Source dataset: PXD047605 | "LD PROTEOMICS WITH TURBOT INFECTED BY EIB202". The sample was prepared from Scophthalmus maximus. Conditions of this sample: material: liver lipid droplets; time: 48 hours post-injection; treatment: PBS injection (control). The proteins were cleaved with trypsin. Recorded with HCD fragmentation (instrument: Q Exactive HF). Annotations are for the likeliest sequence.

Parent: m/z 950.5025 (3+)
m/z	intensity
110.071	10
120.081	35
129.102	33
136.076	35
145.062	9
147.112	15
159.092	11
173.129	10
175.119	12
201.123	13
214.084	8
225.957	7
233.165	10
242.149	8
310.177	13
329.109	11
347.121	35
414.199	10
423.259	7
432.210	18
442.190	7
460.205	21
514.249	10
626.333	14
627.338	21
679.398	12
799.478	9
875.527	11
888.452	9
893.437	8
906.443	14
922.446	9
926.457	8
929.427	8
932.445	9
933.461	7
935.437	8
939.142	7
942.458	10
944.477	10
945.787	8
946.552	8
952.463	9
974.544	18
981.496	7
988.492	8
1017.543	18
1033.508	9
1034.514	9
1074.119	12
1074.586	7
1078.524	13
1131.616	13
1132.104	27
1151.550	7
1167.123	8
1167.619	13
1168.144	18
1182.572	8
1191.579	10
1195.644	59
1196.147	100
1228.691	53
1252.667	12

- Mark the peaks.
  y1 at 147.112 | y2 at 310.177 | y3 at 423.259 | y7 at 875.527 | y8 at 946.552 | y11 at 1228.691 | y14 2+ at 799.478 | y17 2+ at 1017.543 | y18 2+ at 1074.119 | y19 2+ at 1131.616 | y20 2+ at 1167.123 | y21 2+ at 1195.644 | b2 at 145.062 | b4 at 347.121 | b5 at 460.205 | b18 2+ at 952.463 | y1-H2O at 129.102 | b3-H2O at 214.084 | b4-H2O at 329.109 | b5-H2O at 442.190 | a5 at 432.210 | prec-H2O 3+ at 944.477 | internal-IGA at 242.149 | Y immonium at 136.076 | W immonium at 159.092 | y20 2+ M+1 at 1167.619 | y21 2+ M+1 at 1196.147

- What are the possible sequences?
  GSSDIGADLSWYLQKPGQAPELLIYK (confidence 0.90)

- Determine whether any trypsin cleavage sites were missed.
  Zero.

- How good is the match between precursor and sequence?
  Calculated m/z 950.4955 implies an error of +7.4 ppm.